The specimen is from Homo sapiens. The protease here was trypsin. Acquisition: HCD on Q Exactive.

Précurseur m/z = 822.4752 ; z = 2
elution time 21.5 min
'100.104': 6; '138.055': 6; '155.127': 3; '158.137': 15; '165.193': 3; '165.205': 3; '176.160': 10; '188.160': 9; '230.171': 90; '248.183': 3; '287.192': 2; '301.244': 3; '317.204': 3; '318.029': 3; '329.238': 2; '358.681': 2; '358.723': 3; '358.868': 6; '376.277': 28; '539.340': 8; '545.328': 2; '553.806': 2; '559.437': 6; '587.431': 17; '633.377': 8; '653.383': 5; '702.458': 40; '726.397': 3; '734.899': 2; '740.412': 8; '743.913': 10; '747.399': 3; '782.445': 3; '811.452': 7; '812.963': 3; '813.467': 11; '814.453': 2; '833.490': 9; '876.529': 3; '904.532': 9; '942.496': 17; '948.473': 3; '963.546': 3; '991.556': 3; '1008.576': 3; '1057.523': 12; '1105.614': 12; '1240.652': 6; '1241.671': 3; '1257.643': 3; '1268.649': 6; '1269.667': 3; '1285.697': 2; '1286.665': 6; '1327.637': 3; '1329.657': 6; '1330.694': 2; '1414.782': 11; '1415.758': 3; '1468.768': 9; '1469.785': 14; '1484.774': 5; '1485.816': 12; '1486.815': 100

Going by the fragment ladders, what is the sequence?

Given a precursor m/z of 822.4752 and a charge of 2+, the neutral mass equals 1642.936 Da.

y fragments, read from the C-terminus, starting with one water and one proton (19.018):
y1 376.277: +357.259 = K(+229.16)
y2 539.340: +163.063 = Y
y3 653.383: +114.043 = N
y4 740.412: +87.029 = S
y5 811.452: +71.040 = A
y6 942.496: +131.044 = M
y7 1057.523: +115.027 = D
MH+ minus the last y ion: 586.42 = K(+229.16) with the terminal +229.16

b ions in order from the N-terminus, measured from a proton (1.007):
b1 587.431: +586.424 = K(+229.16) with the terminal +229.16
b2 702.458: +115.027 = D
b3 833.490: +131.032 = M
b4 904.532: +71.042 = A
b5 991.556: +87.024 = S
b6 1105.614: +114.058 = N
The whole peptide (MH+ - H2O) lies 520.32 above the last b ion, matching a gap that could be K(+229.16) + Y

Sequence matched: [TMT6plex]-K[TMT6plex]DMASNYK[TMT6plex] (theoretical mass 1642.932 Da).

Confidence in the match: 0.99
Annotation: 230.171 intact tag, 376.277 y1, 539.340 y2, 559.437 a1, 587.431 b1, 653.383 y3, 702.458 b2, 740.412 y4, 811.452 y5, 813.467 parent-H2O++, 833.490 b3, 904.532 b4, 942.496 y6, 991.556 b5, 1057.523 y7, 1105.614 b6, 1268.649 b7